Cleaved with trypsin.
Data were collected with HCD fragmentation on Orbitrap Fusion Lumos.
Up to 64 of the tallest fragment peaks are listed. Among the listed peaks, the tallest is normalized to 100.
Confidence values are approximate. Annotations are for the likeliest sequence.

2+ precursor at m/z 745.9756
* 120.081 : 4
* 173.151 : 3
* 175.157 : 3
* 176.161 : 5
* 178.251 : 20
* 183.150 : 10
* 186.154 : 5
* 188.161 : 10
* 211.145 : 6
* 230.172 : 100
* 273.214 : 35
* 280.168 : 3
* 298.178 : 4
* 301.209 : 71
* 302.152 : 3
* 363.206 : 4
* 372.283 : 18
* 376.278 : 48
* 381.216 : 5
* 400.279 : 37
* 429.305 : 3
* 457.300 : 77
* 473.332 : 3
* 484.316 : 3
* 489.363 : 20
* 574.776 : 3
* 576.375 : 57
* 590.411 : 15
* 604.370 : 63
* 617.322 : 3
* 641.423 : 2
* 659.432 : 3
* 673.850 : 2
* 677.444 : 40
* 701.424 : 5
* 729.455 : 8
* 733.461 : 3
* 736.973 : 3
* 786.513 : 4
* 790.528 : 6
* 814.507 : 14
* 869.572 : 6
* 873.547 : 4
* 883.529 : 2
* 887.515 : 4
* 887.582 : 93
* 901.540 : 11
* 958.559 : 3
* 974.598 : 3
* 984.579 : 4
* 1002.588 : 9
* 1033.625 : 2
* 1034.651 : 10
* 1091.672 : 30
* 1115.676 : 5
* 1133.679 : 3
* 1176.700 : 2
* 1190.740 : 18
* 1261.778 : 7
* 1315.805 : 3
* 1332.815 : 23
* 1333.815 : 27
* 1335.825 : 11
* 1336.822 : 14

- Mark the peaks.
  376.278 y1 +K[TMT6plex], 489.363 y2 +L, 590.411 y3 +T, 677.444 y4 +S, 790.528 y5 +L, 887.582 y6 +P, 1034.651 y7 +F, 1091.672 y8 +G, 1190.740 y9 +V, 301.209 b1 +[TMT6plex]-A, 400.279 b2 +V, 457.300 b3 +G, 604.370 b4 +F, 701.424 b5 +P, 814.507 b6 +L, 901.540 b7 +S, 1002.588 b8 +T, 1115.676 b9 +L, 659.432 y4-H2O, 869.572 y6-H2O, 883.529 b7-H2O, 984.579 b8-H2O, 273.214 a1, 372.283 a2, 429.305 a3, 576.375 a4, 786.513 a6, 873.547 a7, 974.598 a8, 736.973 precursor-H2O^2, 183.150 internal-PL-CO, 211.145 internal-PL, 280.168 internal-PLS-H2O, 298.178 internal-PLS, 302.152 internal-GFP, 120.081 Imm-F, 230.172 whole tag

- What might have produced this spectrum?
  [TMT6plex]-AVGFPLSTLK[TMT6plex]
Posterior probability: 0.99

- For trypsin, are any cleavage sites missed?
  Missed cleavages: none.

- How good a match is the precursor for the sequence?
  Calculated m/z 745.9710 implies an error of +6.2 ppm.

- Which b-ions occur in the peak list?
  b1, b2, b3, b4, b5, b6, b7, b8 and b9.